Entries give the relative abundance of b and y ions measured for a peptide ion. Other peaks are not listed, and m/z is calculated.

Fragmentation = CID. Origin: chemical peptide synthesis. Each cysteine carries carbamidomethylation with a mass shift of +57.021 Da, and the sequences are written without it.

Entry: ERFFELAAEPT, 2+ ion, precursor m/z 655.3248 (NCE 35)
217.118, 27 "y2"; 346.161, 5 "y3"; 417.198, 2 "y4"; 447.229, 1 "b7²⁺"; 482.748, 4 "b8²⁺"; 488.235, 6 "y5"
547.269, 15 "b9²⁺"; 580.288, 5 "b4"; 595.796, 23 "b10²⁺"; 601.319, 5 "y6"; 709.330, 4 "b5"; 730.362, 1 "y7"
822.414, 11 "b6"; 893.452, 9 "b7"; 964.489, 24 "b8"; 1093.531, 100 "b9"

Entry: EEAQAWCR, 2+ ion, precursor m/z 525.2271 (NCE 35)
175.119, 21 "y1"; 259.092, 5 "b2"; 330.130, 4 "b3"; 335.150, 73 "y2"; 360.666, 11 "y5²⁺"; 396.185, 19 "y6²⁺"
458.188, 5 "b4"; 460.706, 3 "y7²⁺"; 521.229, 6 "y3"; 592.266, 100 "y4"; 715.305, 5 "b6"; 720.325, 12 "y5"
791.362, 17 "y6"; 875.335, 9 "b7"

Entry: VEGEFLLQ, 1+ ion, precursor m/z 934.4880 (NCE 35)
286.140, 1 "b3"; 373.245, 2 "y3"; 415.182, 2 "b4"; 520.313, 7 "y4"; 562.251, 4 "b5"; 649.356, 1 "y5"
675.335, 41 "b6"; 706.377, 9 "y6"; 788.419, 100 "b7"; 835.420, 4 "y7"

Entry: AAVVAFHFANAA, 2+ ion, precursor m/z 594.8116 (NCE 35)
242.150, 4 "b3"; 275.135, 5 "y3"; 341.218, 4 "b4"; 412.255, 6 "b5"; 493.241, 2 "y5"; 514.769, 32 "b10²⁺"
523.775, 4 "y10²⁺"; 550.288, 100 "b11²⁺"; 559.324, 3 "b6"; 630.299, 3 "y6"; 696.383, 3 "b7"; 777.368, 9 "y7"
843.451, 1 "b8"; 848.405, 10 "y8"; 914.488, 19 "b9"; 947.473, 6 "y9"; 1028.531, 11 "b10"

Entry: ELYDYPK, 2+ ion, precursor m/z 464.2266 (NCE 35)
147.113, 6 "y1"; 243.134, 8 "b2"; 244.166, 49 "y2"; 343.163, 49 "y5²⁺"; 399.705, 6 "y6²⁺"; 406.197, 4 "b3"
407.229, 100 "y3"; 521.224, 4 "b4"; 522.256, 64 "y4"; 684.288, 9 "b5"; 685.319, 58 "y5"; 781.340, 8 "b6"
798.403, 11 "y6"

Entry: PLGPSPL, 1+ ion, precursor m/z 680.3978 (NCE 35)
211.144, 3 "b2"; 229.155, 67 "y2"; 268.166, 4 "b3"; 316.187, 11 "y3"; 365.218, 7 "b4"; 413.239, 29 "y4"
452.250, 100 "b5"; 470.261, 83 "y5"; 549.303, 26 "b6"; 583.345, 21 "y6"

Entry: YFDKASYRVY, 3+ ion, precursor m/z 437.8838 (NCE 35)
182.081, 4 "y1"; 300.661, 1 "y4²⁺"; 311.139, 9 "b2"; 313.153, 1 "b5²⁺"; 344.177, 2 "y5²⁺"; 356.669, 3 "b6²⁺"
426.166, 7 "b3"; 443.743, 5 "y7²⁺"; 501.256, 97 "y8²⁺"; 516.251, 2 "b8²⁺"; 565.785, 15 "b9²⁺"; 574.790, 100 "y9²⁺"
600.314, 7 "y4"; 687.346, 5 "y5"; 758.383, 4 "y6"

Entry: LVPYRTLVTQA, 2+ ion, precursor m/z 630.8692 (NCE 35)
213.160, 2 "b2"; 319.161, 3 "y3"; 418.230, 1 "y4"; 524.793, 100 "y9²⁺"; 586.345, 5 "b10²⁺"; 730.425, 1 "b6"
843.509, 3 "b7"; 942.577, 6 "b8"; 1043.625, 2 "b9"; 1048.579, 10 "y9"

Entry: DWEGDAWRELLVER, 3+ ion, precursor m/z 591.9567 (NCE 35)
302.114, 23 "b2"; 304.162, 2 "y2"; 403.230, 13 "y3"; 431.156, 9 "b3"; 457.775, 6 "y7²⁺"; 488.178, 2 "b4"
508.715, 3 "b8²⁺"; 516.314, 17 "y4"; 550.814, 5 "y8²⁺"; 573.236, 7 "b9²⁺"; 586.333, 4 "y9²⁺"; 629.398, 11 "y5"
643.846, 3 "y10²⁺"; 672.357, 82 "y11²⁺"; 674.242, 3 "b6"; 686.320, 15 "b11²⁺"; 735.854, 3 "b12²⁺"; 736.878, 100 "y12²⁺"
758.441, 3 "y6"; 800.376, 1 "b13²⁺"; 860.321, 2 "b7"; 1145.465, 1 "b9"

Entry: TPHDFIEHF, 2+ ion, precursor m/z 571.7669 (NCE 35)
303.145, 1 "y2"; 472.717, 100 "y7²⁺"; 489.227, 6 "b8²⁺"; 521.243, 2 "y8²⁺"; 692.340, 2 "y5"; 807.367, 2 "y6"
840.389, 1 "b7"; 944.426, 1 "y7"

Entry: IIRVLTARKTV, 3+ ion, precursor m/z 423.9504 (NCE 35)
219.134, 5 "y2"; 227.175, 5 "b2"; 287.687, 4 "y5²⁺"; 298.218, 4 "b5²⁺"; 338.211, 11 "y6²⁺"; 347.229, 2 "y3"
348.742, 2 "b6²⁺"; 383.277, 5 "b3"; 394.753, 5 "y7²⁺"; 444.287, 2 "y8²⁺"; 462.311, 9 "b8²⁺"; 482.345, 11 "b4"
503.330, 4 "y4"; 522.338, 25 "y9²⁺"; 526.359, 100 "b9²⁺"; 574.367, 11 "y5"; 576.882, 45 "b10²⁺"; 578.880, 38 "y10²⁺"
595.429, 12 "b5"; 675.415, 18 "y6"; 696.477, 4 "b6"

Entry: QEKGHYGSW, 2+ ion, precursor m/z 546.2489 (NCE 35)
205.097, 60 "y1"; 292.129, 30 "y2"; 349.151, 20 "y3"; 417.698, 10 "y7²⁺"; 443.225, 100 "b4"; 444.204, 90 "b8²⁺"
512.214, 50 "y4"; 580.284, 20 "b5"; 706.294, 10 "y6"; 743.347, 10 "b6"; 834.389, 20 "y7"; 887.401, 60 "b8"

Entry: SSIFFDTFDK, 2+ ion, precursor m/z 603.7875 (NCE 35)
175.071, 2 "b2"; 262.140, 3 "y2"; 288.155, 10 "b3"; 313.145, 2 "y5²⁺"; 409.208, 3 "y3"; 435.224, 15 "b4"
460.213, 2 "y7²⁺"; 510.256, 7 "y4"; 516.755, 40 "y8²⁺"; 560.271, 6 "y9²⁺"; 582.292, 18 "b5"; 625.283, 21 "y5"
697.319, 2 "b6"; 772.351, 54 "y6"; 798.367, 6 "b7"; 919.420, 100 "y7"; 945.435, 3 "b8"; 1032.504, 27 "y8"
1060.462, 5 "b9"